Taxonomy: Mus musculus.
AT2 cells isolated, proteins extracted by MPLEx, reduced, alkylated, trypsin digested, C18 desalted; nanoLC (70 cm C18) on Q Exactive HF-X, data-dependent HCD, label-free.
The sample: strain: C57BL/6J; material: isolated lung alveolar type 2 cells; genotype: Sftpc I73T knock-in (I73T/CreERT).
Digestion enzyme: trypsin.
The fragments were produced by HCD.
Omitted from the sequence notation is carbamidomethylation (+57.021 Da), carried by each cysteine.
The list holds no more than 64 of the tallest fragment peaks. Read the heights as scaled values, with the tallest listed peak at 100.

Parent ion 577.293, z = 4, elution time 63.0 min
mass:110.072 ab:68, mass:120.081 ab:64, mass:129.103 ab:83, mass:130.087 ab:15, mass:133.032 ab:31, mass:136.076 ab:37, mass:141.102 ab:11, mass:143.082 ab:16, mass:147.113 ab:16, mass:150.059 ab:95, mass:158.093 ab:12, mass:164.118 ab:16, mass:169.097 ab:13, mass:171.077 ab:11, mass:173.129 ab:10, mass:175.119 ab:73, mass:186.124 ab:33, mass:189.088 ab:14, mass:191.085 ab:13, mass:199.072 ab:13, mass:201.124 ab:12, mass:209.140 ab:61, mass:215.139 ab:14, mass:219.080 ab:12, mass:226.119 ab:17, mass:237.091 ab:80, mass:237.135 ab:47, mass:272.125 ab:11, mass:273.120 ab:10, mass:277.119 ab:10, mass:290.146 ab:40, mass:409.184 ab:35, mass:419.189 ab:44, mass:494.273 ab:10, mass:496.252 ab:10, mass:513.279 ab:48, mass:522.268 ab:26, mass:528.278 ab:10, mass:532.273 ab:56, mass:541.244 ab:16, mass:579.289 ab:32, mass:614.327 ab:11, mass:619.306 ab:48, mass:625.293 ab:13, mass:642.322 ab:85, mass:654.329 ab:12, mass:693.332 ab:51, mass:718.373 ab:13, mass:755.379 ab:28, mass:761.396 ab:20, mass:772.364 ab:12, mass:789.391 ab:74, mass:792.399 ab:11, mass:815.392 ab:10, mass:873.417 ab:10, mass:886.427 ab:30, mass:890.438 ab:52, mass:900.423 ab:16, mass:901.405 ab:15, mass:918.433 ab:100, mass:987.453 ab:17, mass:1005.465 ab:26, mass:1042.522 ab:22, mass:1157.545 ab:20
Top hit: HVGDLGNVTAGKDGVAN[Ammonia-loss]VSIEDR
ID confidence: fair
Explained peaks: 175.119 y1, 110.072 imm(H), 209.140 a2, 532.273 y4, 693.332 b7, 619.306 y5, 237.135 b2, 419.189 y3, 290.146 y2, 409.184 b4, 579.289 b6, 886.427 y8, 522.268 b5, 1042.522 y10, 1157.545 y11, 718.373 y6, 158.093 y1-NH3, 792.399 b8, 272.125 VGD internal, 273.120 y2-NH3, 494.273 a5, 815.392 y7